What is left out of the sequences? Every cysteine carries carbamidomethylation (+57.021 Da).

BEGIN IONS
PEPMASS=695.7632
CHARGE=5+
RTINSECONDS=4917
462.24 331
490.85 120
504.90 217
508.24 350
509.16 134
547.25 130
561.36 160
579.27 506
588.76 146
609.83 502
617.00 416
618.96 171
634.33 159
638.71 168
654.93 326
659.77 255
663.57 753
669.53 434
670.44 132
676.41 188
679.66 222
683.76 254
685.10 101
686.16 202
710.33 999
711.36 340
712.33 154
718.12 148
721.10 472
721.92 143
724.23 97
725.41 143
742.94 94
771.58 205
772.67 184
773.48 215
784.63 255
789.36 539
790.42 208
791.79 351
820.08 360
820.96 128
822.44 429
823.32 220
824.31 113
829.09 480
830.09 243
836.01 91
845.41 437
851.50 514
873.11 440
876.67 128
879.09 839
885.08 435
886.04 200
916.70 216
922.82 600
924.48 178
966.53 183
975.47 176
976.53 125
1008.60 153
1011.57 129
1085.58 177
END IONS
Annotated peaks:
508.24	y4
579.27	y5 +A
710.33	y6 +M
924.48	y8 +TL
1011.57	y9 +S
789.36	b7
885.08	b23(3+)
822.44	b21(3+) or b14(2+)
509.16	y4 13C
711.36	y6 13C
790.42	b7 13C
Likeliest peptide: FKLLGDDPKEEEKLESHLQNLSTLMAPTYK - highly likely, 90%
Source protein: Methylcytosine dioxygenase TET2 (TET2, Q6N021)
Protein positions: 1309-1338
Organism: Homo sapiens
Order not fixed by the main ion series: F1-D7, P8-L21, P27-K30

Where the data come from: The proteins were cleaved with trypsin. Mass spectrometer LTQ Orbitrap Elite, fragmentation CID. Fragment tolerance: 0.5 m/z.